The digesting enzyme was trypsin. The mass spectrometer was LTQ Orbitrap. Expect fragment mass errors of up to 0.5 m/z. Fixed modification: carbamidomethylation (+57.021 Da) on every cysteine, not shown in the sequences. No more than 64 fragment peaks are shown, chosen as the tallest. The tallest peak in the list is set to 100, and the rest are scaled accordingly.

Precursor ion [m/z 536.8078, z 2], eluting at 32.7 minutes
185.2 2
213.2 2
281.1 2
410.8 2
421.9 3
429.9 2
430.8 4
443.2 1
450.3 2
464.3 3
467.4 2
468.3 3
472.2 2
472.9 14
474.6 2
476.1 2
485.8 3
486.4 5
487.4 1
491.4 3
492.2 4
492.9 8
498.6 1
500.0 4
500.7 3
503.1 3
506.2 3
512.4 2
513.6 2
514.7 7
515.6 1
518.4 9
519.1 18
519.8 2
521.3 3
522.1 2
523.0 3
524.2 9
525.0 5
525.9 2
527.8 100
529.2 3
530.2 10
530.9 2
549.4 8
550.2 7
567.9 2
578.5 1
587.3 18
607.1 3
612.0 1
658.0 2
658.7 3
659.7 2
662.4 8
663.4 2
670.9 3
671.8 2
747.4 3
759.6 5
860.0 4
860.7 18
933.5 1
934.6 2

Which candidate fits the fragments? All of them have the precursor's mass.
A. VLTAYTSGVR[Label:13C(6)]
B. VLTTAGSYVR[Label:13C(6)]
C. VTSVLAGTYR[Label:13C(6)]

It's B: VLTTAGSYVR[Label:13C(6)].

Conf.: 99%
Fragment assignments: {"y4": 530.2, "y5": 587.3, "y7": 759.6, "y8": 860.7, "y8^2+": 430.8, "b5": 486.4, "y4-H2O": 512.4, "b5-H2O": 468.3, "parent-H2O^2+": 527.8, "b5 iso1": 487.4}